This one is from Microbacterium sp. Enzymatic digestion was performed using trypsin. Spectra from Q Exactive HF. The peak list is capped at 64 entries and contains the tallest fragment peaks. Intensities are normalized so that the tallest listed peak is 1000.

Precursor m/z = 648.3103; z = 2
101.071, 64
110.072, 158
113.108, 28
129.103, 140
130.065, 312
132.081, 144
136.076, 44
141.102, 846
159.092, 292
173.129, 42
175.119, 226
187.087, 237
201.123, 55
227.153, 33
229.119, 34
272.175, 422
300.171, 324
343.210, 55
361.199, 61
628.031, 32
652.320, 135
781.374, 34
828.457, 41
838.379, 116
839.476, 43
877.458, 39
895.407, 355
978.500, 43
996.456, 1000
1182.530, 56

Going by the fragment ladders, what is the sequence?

Charge 2+ and m/z 648.3103 put the neutral mass of the precursor at 1294.606 Da.

y series | from C-terminus | start H2O + H+ (19.018):
y1 175.119: +156.101 = R
y2 361.199: +186.080 = W
y4 652.320: +291.121 = possibly Q + Y
y6 838.379: +186.059 = possibly A + D, or E + G
y7 895.407: +57.028 = G
y8 996.456: +101.049 = T
y9 1182.530: +186.074 = W
The last y ion falls 113.08 short of MH+, which corresponds to L/I

Result: LWTG<gap 186.059><gap 291.121>WR, incomplete where a mass is shown. L stands for leucine or isoleucine, which have the same mass.

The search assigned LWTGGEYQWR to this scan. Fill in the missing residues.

- GE: calculated 186.064, observed 186.059
- YQ: calculated 291.122, observed 291.121
Its calculated mass is 1294.609 Da, and the precursor gives 1294.606.

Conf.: high, 99%
Peak labels: y8 = 996.456 | a2 = 272.175 | y7 = 895.407 | b2 = 300.171 | imm(W) = 159.092 | y1 = 175.119 | y4 = 652.320 | y6 = 838.379 | imm(Q) = 101.071 | y2 = 361.199 | y9 = 1182.530 | imm(Y) = 136.076